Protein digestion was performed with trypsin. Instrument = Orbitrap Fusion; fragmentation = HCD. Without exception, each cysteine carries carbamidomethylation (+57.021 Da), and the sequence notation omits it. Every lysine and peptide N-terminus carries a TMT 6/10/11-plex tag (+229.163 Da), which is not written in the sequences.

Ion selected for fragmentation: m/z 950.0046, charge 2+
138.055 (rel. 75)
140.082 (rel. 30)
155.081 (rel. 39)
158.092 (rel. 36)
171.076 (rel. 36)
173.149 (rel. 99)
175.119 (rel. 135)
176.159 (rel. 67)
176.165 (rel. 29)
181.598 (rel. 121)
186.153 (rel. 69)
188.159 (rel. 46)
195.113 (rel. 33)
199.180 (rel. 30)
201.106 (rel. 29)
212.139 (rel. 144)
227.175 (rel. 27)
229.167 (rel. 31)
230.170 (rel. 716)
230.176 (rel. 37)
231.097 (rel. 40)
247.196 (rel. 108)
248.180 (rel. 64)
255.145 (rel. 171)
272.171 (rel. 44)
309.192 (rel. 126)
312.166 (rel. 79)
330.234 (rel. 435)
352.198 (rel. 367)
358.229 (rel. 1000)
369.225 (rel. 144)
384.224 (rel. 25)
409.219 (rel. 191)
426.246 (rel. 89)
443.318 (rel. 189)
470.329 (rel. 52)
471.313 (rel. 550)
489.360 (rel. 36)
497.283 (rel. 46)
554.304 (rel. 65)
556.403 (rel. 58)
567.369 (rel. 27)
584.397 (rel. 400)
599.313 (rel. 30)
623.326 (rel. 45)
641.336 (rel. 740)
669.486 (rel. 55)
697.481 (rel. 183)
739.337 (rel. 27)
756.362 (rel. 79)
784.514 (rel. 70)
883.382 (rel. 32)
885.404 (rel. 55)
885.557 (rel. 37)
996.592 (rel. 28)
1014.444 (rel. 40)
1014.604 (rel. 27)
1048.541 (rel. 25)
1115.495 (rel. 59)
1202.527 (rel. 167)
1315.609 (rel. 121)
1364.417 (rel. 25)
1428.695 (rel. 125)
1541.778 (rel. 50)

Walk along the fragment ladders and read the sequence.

Charge 2+ and m/z 950.0046 put the neutral mass of the precursor at 1897.995 Da.

Start at 19.018 (water plus a proton) and follow the y series from the C-terminus:
y1 175.119: +156.101 = R
y2 272.171: +97.052 = P
y3 369.225: +97.054 = P
y4 426.246: +57.021 = G
y5 497.283: +71.037 = A
y6 554.304: +57.021 = G
y7 641.336: +87.032 = S
y8 756.362: +115.026 = D
y9 885.404: +129.042 = E
y10 1014.444: +129.040 = E
y11 1115.495: +101.051 = T
y12 1202.527: +87.032 = S
y13 1315.609: +113.082 = L/I
y14 1428.695: +113.086 = L/I
y15 1541.778: +113.083 = L/I
Spacing between the final y ion and MH+: 357.22 = Q with the terminal +229.16

Take a proton (1.007) as the start and read the b series from the N-terminus:
b1 358.229: +357.222 = Q with the terminal +229.16
b2 471.313: +113.084 = L/I
b3 584.397: +113.084 = L/I
b4 697.481: +113.084 = L/I
b5 784.514: +87.033 = S
b6 885.557: +101.043 = T
b7 1014.604: +129.047 = E

QILLSTEEDSGAGPPR matches; calculated mass 1897.995 Da. These steps cannot tell L from I.

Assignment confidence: high
Fragment annotation:
  155.081 GP internal
  158.092 y1-NH3+
  175.119 y1+
  195.113 PP internal
  199.180 IL-CO internal
  227.175 IL internal
  230.170 whole tag
  231.097 TE internal
  255.145 y2-NH3+
  272.171 y2+
  330.234 a1+
  352.198 y3-NH3+
  358.229 b1+
  369.225 y3+
  409.219 y4-NH3+
  426.246 y4+
  443.318 a2+
  471.313 b2+
  497.283 y5+
  554.304 y6+
  556.403 a3+
  567.369 b3-NH3+
  584.397 b3+
  623.326 y7-H2O+
  641.336 y7+
  669.486 a4+
  697.481 b4+
  739.337 y8-NH3+
  756.362 y8+
  784.514 b5+
  885.404 y9+
  885.557 b6+
  996.592 b7-H2O+
  1014.444 y10+
  1014.604 b7+
  1115.495 y11+
  1202.527 y12+
  1315.609 y13+
  1428.695 y14+
  1541.778 y15+